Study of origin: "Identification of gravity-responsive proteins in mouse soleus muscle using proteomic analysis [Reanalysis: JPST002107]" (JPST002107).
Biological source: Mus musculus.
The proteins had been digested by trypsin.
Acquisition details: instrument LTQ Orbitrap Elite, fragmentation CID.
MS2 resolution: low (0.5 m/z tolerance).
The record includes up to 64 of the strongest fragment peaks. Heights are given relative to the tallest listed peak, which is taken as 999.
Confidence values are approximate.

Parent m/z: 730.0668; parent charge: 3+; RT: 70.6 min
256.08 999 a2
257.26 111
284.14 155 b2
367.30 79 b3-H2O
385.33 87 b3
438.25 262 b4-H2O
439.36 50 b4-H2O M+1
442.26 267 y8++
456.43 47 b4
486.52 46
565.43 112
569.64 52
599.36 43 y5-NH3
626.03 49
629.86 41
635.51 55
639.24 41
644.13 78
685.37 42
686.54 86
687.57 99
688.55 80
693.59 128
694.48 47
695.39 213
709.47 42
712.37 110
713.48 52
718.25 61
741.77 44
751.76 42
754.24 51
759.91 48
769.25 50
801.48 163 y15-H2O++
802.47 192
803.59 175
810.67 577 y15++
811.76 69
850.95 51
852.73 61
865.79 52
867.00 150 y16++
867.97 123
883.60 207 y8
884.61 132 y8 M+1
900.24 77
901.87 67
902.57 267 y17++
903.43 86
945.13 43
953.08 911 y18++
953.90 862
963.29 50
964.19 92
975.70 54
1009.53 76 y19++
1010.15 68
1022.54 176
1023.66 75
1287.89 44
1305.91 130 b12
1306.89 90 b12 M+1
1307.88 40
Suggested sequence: [+57.0215]-LITAIGDVVNHDPAVGDRLR
Match confidence: low, 40%
Other candidates: something else [low, 60%]
Neutral mass: 2187.179 Da